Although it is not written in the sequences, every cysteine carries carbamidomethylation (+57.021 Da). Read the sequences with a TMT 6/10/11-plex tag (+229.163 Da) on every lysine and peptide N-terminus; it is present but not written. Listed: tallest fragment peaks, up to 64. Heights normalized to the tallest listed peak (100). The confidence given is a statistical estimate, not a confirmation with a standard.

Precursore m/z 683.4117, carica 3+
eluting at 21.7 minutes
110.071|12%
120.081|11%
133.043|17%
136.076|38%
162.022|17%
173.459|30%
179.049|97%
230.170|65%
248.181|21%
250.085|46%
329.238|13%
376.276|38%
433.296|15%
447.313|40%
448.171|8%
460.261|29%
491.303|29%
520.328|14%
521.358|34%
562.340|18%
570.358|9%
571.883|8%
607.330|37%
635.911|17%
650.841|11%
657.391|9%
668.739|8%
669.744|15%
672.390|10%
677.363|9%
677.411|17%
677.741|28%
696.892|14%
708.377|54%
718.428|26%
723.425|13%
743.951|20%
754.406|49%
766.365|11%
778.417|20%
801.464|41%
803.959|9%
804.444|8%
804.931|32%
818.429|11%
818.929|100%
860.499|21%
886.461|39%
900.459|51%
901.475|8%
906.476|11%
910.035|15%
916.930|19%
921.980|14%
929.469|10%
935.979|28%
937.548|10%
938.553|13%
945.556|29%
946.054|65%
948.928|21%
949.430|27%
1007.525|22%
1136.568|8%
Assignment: VLKLETQTDDAK, probability 99%
Modifications: only the fixed ones; Monoisotopic mass: 2047.2134 Da; Cleavages seen: 10 of 11; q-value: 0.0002; Species: Homo sapiens; Measured neutral mass: 2047.213 Da; Residues the ladder does not order: K3-L4
Peak assignments: y_1 376.276 | y_2 447.313 | y_3 562.340 | y_4 677.363 | y_5 778.417 | y_6 906.476 | y_7 1007.525 | y_8 1136.568 | y_10++ 803.959 | y_11++ 860.499 | b_1 329.238 | b_5++ 521.358 | b_6++ 571.883 | b_7++ 635.911 | b_9++ 743.951 | b_10++ 801.464 | parent-H2O+++ 677.411 | parent-NH3+++ 677.741 | whole tag 230.170

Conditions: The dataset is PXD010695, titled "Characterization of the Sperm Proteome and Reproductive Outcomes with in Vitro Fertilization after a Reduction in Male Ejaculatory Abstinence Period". The sample was prepared from Homo sapiens. Experimental condition: material: sperm from semen; clinical group: normal. Enzymatic digestion was performed using trypsin. The instrument in this experiment was Orbitrap Fusion; ions were fragmented by HCD.